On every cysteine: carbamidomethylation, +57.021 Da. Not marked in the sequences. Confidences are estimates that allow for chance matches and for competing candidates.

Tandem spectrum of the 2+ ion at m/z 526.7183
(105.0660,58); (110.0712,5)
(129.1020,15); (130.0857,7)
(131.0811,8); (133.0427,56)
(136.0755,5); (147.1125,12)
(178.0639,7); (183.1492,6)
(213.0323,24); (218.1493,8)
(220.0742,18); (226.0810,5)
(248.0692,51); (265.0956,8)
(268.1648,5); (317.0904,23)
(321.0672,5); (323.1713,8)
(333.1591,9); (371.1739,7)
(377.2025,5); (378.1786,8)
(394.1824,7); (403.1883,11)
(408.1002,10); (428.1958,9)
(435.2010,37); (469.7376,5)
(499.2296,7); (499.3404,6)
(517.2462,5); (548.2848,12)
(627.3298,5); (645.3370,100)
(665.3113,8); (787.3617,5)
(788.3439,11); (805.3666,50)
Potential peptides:
1. SCCPLGCAK (confident)
Modified residues: only the fixed ones | Molecular formula: C40H69N13O14S3 | Calculated mass: 1051.4249 Da | Error: -2.7 ppm | Cleavages seen: 7 of 8 | Measured neutral mass: 1051.422 Da
Fragment assignments:
(105.0660,58) unknown; (110.0712,5) unknown
(129.1020,15) y1-H2O; (130.0857,7) y1-NH3
(131.0811,8) unknown; (133.0427,56) C(cam) immonium
(136.0755,5) unknown; (147.1125,12) y1
(178.0639,7) unknown; (183.1492,6) unknown
(213.0323,24) unknown; (218.1493,8) y2
(220.0742,18) a2; (226.0810,5) unknown
(248.0692,51) b2; (265.0956,8) unknown
(268.1648,5) PLG internal; (317.0904,23) unknown
(321.0672,5) CC internal; (323.1713,8) y6++
(333.1591,9) unknown; (371.1739,7) CPL internal
(377.2025,5) unknown; (378.1786,8) y3
(394.1824,7) unknown; (403.1883,11) y7++
(408.1002,10) b3; (428.1958,9) CPLG internal
(435.2010,37) y4; (469.7376,5) unknown
(499.2296,7) PLGCA internal; (499.3404,6) unknown
(517.2462,5) unknown; (548.2848,12) y5
(627.3298,5) unknown; (645.3370,100) y6
(665.3113,8) unknown; (787.3617,5) unknown
(788.3439,11) y7-NH3; (805.3666,50) y7

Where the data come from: Organism of origin: Homo sapiens. Conditions of this sample: material: colorectal tissue, microdissected cells (FFPE); clinical group: normal mucosa. The fragmentation method was HCD.